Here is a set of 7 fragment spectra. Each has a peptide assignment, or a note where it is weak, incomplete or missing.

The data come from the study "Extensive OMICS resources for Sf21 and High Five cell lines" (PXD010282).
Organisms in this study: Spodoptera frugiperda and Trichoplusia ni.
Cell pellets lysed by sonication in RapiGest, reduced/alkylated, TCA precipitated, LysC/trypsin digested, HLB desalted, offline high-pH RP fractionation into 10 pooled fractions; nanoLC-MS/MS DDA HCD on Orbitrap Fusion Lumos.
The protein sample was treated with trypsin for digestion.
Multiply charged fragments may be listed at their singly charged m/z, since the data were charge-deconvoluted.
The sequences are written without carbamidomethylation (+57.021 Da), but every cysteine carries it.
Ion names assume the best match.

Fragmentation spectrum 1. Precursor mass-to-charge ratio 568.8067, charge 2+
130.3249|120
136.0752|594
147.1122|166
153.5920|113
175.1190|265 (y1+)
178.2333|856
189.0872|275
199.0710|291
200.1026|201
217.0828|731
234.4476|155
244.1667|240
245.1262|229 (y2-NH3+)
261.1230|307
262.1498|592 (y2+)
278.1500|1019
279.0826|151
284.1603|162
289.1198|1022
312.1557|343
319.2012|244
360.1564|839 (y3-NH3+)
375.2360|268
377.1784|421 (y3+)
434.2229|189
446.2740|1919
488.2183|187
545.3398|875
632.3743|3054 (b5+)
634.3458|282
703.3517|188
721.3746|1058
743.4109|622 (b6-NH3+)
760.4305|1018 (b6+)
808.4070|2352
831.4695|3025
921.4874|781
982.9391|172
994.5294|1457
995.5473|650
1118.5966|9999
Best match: EFKKVQDSR (prob. 45%); or anything else (prob. 55%)

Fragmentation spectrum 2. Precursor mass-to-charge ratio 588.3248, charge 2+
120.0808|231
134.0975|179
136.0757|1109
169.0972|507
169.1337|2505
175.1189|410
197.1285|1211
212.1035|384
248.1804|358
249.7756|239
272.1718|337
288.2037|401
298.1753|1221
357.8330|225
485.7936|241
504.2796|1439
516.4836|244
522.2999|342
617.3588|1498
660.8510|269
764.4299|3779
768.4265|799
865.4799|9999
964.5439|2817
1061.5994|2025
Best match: unidentified

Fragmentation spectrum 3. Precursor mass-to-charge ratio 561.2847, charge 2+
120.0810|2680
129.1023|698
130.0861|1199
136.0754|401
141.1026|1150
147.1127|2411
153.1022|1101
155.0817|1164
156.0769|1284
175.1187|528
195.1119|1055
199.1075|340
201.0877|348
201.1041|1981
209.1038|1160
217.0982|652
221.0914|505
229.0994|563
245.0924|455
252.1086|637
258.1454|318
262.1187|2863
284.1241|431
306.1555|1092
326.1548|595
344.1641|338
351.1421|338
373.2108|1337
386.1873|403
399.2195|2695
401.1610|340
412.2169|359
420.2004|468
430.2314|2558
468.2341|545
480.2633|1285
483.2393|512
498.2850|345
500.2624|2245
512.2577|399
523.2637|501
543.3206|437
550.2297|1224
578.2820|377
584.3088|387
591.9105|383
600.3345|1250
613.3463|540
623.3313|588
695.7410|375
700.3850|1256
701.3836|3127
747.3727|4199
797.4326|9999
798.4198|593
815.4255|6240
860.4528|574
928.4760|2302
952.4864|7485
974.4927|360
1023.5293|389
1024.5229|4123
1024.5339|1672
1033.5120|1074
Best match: not identified

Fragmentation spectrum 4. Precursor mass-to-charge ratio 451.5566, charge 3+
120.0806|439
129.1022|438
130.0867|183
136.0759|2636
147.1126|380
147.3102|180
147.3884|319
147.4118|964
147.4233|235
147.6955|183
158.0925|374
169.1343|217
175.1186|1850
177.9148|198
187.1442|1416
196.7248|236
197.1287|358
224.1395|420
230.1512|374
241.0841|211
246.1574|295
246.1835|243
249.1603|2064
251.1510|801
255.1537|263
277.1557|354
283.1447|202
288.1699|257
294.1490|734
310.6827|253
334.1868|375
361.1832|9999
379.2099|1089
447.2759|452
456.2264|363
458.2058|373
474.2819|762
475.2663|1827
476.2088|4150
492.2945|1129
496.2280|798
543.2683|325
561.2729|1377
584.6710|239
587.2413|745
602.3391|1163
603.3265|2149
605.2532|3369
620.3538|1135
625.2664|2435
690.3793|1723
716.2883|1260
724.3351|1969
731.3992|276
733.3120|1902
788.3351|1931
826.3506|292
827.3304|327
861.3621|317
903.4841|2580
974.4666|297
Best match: no peptide assigned

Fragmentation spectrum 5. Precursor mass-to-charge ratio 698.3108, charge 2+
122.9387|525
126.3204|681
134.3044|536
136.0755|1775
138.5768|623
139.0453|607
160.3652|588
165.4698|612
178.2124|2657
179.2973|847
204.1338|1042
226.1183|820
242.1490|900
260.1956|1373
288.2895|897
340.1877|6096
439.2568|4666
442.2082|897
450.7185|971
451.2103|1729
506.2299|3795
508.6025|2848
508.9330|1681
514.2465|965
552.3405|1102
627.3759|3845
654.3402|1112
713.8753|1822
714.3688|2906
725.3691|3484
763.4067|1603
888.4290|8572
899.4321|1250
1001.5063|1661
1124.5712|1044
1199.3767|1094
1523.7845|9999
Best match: no reliable match

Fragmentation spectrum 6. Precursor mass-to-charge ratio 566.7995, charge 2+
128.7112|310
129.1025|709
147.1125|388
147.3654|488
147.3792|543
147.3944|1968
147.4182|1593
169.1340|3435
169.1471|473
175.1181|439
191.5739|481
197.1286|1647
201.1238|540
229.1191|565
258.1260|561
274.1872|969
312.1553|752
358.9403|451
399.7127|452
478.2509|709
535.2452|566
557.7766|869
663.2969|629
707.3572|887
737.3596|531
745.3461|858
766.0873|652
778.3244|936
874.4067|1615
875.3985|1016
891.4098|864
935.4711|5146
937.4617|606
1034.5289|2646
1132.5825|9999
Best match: unassigned

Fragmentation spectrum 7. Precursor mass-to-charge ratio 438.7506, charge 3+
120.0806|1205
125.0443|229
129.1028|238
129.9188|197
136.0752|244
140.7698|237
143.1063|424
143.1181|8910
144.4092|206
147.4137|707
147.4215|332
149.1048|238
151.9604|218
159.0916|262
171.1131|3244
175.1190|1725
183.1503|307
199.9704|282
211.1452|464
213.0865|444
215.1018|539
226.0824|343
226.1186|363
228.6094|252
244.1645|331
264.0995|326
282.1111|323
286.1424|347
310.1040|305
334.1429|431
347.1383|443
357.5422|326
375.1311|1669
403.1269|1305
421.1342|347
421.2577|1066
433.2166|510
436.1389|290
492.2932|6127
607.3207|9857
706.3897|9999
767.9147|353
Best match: unassigned